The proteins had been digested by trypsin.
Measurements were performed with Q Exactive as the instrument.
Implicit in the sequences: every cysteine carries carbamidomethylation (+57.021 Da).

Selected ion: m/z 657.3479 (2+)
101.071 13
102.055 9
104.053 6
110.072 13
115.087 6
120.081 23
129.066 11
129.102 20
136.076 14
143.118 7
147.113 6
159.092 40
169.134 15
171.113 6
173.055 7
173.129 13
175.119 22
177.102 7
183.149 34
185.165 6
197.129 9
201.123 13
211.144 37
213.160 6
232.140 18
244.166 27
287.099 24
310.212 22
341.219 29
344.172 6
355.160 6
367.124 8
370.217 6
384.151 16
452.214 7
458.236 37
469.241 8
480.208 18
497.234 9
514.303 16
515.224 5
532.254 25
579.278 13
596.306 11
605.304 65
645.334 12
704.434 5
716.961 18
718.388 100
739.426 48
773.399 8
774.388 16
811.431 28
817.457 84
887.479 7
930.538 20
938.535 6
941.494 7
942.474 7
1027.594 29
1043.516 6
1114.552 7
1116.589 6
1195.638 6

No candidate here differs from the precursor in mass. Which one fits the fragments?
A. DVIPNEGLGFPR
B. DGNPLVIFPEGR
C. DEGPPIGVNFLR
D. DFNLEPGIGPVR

Answer: B

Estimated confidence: 99%
Identified fragments: E immonium = 102.055 | F immonium = 120.081 | b2 = 173.055 | y1 = 175.119 | internal-PL-CO = 183.149 | internal-LV-CO = 185.165 | internal-PL = 211.144 | internal-LV = 213.160 | y2 = 232.140 | b3 = 287.099 | internal-PLV = 310.212 | b4-NH3 = 367.124 | b4 = 384.151 | y4 = 458.236 | a5 = 469.241 | b5-NH3 = 480.208 | b5 = 497.234 | y9^2 = 514.303 | b6-NH3 = 579.278 | b6 = 596.306 | y5 = 605.304 | y6 = 718.388 | y7 = 817.457 | y8 = 930.538 | y9 = 1027.594